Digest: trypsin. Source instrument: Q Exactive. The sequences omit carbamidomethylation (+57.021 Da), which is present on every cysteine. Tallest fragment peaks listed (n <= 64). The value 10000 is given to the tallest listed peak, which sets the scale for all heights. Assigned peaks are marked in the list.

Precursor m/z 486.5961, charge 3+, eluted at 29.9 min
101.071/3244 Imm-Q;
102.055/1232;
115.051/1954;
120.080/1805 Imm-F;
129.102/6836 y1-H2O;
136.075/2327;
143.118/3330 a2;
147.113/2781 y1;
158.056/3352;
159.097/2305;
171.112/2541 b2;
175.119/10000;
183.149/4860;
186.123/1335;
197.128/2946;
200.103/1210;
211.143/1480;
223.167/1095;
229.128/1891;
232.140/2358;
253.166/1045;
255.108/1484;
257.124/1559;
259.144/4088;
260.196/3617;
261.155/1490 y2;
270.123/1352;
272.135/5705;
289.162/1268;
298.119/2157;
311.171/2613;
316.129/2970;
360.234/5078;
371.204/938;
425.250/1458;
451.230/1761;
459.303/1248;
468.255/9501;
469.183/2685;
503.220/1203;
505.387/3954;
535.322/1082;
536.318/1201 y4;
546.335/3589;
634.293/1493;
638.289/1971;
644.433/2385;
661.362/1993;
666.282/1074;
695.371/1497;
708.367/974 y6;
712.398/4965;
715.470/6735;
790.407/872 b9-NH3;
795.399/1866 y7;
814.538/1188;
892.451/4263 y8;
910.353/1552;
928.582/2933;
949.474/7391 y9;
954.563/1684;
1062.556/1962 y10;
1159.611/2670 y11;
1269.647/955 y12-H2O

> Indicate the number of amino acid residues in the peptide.
Length: 14 residues.

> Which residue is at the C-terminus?
K = lysine.

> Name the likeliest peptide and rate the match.
- VAQPLGPSGDFKNK - firm

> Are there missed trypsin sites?
The enzyme failed to cut after K12, giving a count of 1.

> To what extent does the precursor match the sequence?
Theoretical m/z = 486.5964, thus error = -0.7 ppm.

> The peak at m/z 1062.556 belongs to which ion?
The annotation at m/z 1062.556 is y10, which stands for the last 10 residues (LGPSGDFKNK), charge 1+.